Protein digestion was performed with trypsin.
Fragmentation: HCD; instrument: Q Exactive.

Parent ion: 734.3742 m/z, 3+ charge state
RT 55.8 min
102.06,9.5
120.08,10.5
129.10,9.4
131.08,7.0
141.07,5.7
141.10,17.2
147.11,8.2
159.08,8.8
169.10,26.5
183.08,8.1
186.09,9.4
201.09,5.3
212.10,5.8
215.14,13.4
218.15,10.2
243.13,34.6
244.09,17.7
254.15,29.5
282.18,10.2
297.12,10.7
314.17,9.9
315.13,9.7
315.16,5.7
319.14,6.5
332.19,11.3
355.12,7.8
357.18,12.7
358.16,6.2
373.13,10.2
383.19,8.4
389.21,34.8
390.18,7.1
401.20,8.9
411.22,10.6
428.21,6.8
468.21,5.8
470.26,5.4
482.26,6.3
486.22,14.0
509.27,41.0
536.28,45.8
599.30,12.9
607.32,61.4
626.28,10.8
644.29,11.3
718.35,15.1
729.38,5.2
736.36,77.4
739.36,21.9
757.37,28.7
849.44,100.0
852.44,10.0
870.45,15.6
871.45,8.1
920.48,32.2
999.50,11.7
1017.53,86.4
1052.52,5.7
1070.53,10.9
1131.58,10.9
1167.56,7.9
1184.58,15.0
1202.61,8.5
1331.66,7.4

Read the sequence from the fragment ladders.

The precursor m/z of 734.3742 at charge 3+ translates to a neutral mass of 2200.101 Da.

Stepping through the y ions from the C-terminus, beginning from water plus a proton (19.018):
y1 147.11: +128.09 = K
y2 218.15: +71.04 = A
y3 332.19: +114.04 = N
y4 389.21: +57.02 = G
y5 536.28: +147.07 = F
y6 607.32: +71.04 = A
y7 736.36: +129.04 = E
y8 849.44: +113.08 = L/I
y9 920.48: +71.04 = A
y10 1017.53: +97.05 = P
y11 1131.58: +114.05 = N
y12 1202.61: +71.03 = A
y13 1331.66: +129.05 = a mass that would fit E
Last y ion to MH+: 869.45 = a stretch of undetermined residues

b ladder (N-terminus first), start = proton (1.007):
b2 159.08: +158.07 = tentatively A + S, or G + T, order unknown
b4 401.20: +242.12 = tentatively E + L/I, or K + N, or N + Q, order unknown
b6 644.29: +243.09 = tentatively D + Q, or E + N, or G + W, order unknown
b7 757.37: +113.08 = L/I
b8 870.45: +113.08 = L/I
b9 999.50: +129.05 = a mass that would fit E
b10 1070.53: +71.03 = A
b11 1184.58: +114.05 = N

That gives [158.07 Da][242.12 Da][243.09 Da]LL[129.05 Da]ANPALEAFGNAK; these steps do not settle the rest. Mass does not tell L from I, so L stands for either.

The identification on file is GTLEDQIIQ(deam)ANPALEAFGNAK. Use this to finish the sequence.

158.07 = GT (calculated 158.069)
242.12 = LE (calculated 242.127)
243.09 = DQ (calculated 243.086)
129.05 = Q(deam) (calculated 129.043)
Its calculated mass is 2200.101 Da, and the precursor gives 2200.101.

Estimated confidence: 99%
Peaks accounted for: immonium E 102.06 | immonium F 120.08 | y1-H2O 129.10 | a2 131.08 | b2-H2O 141.07 | int. PA-CO 141.10 | y1 147.11 | b2 159.08 | int. PA 169.10 | int. AN 186.09 | int. Q(deam)A 201.09 | int. NP 212.10 | int. TL 215.14 | y2 218.15 | int. LE 243.13 | int. DQ 244.09 | b3-H2O 254.15 | int. PAL 282.18 | int. IQ(deam)A 314.17 | int. Q(deam)AN 315.13 | y3-NH3 315.16 | int. FGN 319.14 | y3 332.19 | int. EDQ-H2O 355.12 | int. DQI 357.18 | int. LED 358.16 | int. EDQ 373.13 | b4-H2O 383.19 | y4 389.21 | int. AFGN 390.18 | b4 401.20 | int. PALE 411.22 | int. IQ(deam)AN 428.21 | int. DQII 470.26 | int. PALEA 482.26 | int. LEDQ 486.22 | y10²⁺ 509.27 | y5 536.28 | y6 607.32 | b6-H2O 626.28 | b6 644.29 | y7-H2O 718.35 | a7 729.38 | y7 736.36 | b7-H2O 739.36 | b7 757.37 | y8 849.44 | b8-H2O 852.44 | b8 870.45 | y9 920.48 | b9 999.50 | y10 1017.53 | b10-H2O 1052.52 | b10 1070.53 | y11 1131.58 | b11-NH3 1167.56 | b11 1184.58 | y12 1202.61 | y13 1331.66